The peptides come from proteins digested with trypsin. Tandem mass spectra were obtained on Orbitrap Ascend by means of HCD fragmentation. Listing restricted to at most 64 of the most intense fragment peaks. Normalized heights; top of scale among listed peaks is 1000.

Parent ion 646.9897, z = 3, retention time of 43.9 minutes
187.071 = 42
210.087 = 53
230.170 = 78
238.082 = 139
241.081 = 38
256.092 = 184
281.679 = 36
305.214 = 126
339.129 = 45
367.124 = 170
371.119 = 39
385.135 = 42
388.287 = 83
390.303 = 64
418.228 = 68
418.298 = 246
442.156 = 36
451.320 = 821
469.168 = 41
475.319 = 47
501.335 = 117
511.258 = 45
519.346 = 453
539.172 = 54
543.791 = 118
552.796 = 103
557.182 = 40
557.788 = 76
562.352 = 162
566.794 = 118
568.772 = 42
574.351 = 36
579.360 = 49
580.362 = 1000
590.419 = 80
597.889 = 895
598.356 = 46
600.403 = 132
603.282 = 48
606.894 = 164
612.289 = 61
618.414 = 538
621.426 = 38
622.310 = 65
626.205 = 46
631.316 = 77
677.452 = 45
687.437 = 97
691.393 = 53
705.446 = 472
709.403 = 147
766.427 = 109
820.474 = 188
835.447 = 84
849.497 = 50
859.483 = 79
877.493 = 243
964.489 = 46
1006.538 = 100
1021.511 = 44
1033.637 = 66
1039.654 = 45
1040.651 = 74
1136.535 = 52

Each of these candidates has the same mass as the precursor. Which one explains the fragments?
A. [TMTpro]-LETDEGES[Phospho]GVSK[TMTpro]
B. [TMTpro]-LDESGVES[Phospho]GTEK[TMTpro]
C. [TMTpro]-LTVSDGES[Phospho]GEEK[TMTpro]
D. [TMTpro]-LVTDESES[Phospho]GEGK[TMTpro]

Answer: C ([TMTpro]-LTVSDGES[Phospho]GEEK[TMTpro]).

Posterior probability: 99%
Ions assigned: 187.071 -> internal-GE, 281.679 -> y2-H2O++, 305.214 -> whole tag, 390.303 -> a1+, 418.228 -> y5-H3PO4++, 418.298 -> b1+, 451.320 -> y1+, 501.335 -> b2-H2O+, 511.258 -> y7-H3PO4++, 519.346 -> b2+, 562.352 -> y2-H2O+, 568.772 -> y8-H3PO4++, 580.362 -> y2+, 590.419 -> a3+, 600.403 -> b3-H2O+, 612.289 -> y9-H3PO4++, 618.414 -> b3+, 677.452 -> a4+, 687.437 -> b4-H2O+, 691.393 -> y3-H2O+, 705.446 -> b4+, 709.403 -> y3+, 766.427 -> y4+, 820.474 -> b5+, 835.447 -> y5-H3PO4+, 849.497 -> a6+, 859.483 -> b6-H2O+, 877.493 -> b6+, 964.489 -> y6-H3PO4+, 1006.538 -> b7+, 1021.511 -> y7-H3PO4+, 1136.535 -> y8-H3PO4+